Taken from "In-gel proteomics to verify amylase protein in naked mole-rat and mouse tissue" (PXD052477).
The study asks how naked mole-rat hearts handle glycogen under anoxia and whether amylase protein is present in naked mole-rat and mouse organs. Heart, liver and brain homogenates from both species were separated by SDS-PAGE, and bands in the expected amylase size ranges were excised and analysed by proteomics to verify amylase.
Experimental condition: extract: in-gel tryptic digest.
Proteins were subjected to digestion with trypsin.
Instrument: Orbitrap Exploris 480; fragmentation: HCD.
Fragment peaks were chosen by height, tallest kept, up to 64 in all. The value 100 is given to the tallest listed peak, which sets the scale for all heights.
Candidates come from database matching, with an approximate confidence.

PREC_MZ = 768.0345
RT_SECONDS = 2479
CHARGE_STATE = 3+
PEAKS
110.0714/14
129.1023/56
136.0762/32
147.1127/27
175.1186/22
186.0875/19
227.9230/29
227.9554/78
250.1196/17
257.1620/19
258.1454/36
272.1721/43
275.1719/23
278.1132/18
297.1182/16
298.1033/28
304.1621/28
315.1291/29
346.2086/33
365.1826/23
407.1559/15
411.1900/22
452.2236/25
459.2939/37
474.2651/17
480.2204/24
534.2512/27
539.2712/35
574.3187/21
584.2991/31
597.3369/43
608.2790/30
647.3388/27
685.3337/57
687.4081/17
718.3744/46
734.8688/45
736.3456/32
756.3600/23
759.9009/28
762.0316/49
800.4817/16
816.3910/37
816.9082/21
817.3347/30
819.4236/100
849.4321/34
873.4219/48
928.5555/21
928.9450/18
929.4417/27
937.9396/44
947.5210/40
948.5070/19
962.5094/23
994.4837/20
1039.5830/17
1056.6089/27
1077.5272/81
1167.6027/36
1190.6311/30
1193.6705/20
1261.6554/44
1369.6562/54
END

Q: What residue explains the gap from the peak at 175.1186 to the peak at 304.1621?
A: The gap amounts to 129.0435; the matching residue is glutamate (E) at residue mass 129.0426.

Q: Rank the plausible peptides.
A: QGELENYVSDGYKTALTEER (0.99)

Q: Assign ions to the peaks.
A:
136.0762: imm. Y
175.1186: y(1)
186.0875: b(2)
250.1196: int(NY-28)
278.1132: int(NY)
297.1182: b(3)-18
298.1033: b(3)-17
304.1621: y(2)
315.1291: b(3)
407.1559: int(ENY)
411.1900: b(4)-17
474.2651: y(8)^2
534.2512: y(4)
584.2991: y(10)^2
647.3388: y(5)
685.3337: y(12)^2
718.3744: y(6)
734.8688: y(13)^2
762.0316: parent-18^3
816.3910: y(14)^2
817.3347: b(7)-17
819.4236: y(7)
873.4219: y(15)^2
928.9450: y(16)-18^2
929.4417: y(16)-17^2
937.9396: y(16)^2
947.5210: y(8)
994.4837: y(17)^2
1167.6027: y(10)
1369.6562: y(12)

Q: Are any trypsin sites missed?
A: No cut occurred after K13, so the count is 1.

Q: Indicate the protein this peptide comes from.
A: BAR/IMD domain-containing adapter protein 2 (Baiap2, Q8BKX1, Mus musculus), residues 172 to 191; the same sequence is also encoded elsewhere (other genes: 2).

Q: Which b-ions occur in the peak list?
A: b2 and b3.